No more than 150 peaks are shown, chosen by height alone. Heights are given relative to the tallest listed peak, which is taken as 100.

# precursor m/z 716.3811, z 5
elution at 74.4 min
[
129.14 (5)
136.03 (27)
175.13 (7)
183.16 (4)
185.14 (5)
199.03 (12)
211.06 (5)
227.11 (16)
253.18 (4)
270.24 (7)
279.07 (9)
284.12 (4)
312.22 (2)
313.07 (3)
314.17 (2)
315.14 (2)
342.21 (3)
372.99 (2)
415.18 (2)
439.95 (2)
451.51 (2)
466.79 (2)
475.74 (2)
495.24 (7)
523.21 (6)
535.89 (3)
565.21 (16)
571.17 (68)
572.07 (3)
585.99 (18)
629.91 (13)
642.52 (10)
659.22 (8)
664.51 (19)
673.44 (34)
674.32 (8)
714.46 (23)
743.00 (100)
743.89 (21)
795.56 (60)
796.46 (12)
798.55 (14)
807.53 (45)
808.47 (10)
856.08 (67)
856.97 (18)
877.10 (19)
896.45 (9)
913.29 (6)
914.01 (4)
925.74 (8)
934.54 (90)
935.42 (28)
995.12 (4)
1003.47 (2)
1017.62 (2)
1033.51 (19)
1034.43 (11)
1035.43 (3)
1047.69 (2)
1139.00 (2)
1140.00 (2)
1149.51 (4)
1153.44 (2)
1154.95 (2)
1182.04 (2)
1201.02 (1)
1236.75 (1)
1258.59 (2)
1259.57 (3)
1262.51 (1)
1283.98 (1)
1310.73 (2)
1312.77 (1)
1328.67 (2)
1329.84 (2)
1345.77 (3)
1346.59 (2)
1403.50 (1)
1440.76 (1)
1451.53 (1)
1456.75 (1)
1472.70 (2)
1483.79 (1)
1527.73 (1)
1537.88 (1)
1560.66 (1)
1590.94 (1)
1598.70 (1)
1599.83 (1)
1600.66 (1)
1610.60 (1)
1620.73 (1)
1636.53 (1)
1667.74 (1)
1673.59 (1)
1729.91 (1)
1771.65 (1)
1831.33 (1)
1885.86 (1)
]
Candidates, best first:
  IRPLTSLDHPQSPFYDPEGGSITQVARVVIER [90%]
PTMs: none
Elemental formula: C159H253N45O49
Share of listed intensity explained: 67%
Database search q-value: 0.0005
Observed mass: 3576.869 Da
Fragment assignments: 175.13 y1, 585.99 y10^2, 642.52 y11^2, 743.00 y14^2, 807.53 y15^2, 856.08 y16^2, 571.17 y16^3, 995.12 y18^2, 270.24 b2, 896.45 b8, 1033.51 b9, 629.91 b11^2, 1345.77 b12, 673.44 b12^2, 795.56 b14^2, 877.10 b15^2, 934.54 b16^2, 253.18 b2-17, 664.51 b12-18^2, 925.74 b16-18^2, 136.03 imm. Y, 1034.43 b9 13C, 1346.59 b12 13C

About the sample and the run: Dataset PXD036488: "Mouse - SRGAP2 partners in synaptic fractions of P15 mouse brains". Sample origin: Mus musculus. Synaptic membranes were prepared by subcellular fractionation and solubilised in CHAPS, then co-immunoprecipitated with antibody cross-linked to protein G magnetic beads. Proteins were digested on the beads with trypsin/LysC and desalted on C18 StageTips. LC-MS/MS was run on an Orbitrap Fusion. Conditions of this sample: strain: Swiss; material: brain synaptic membrane fraction; time: postnatal day 15; extract: co-immunoprecipitation, on-bead tryptic digest. Digest: trypsin. Fragmentation: HCD; instrument: Orbitrap Fusion. Fragment m/z values are accurate only to about 0.5.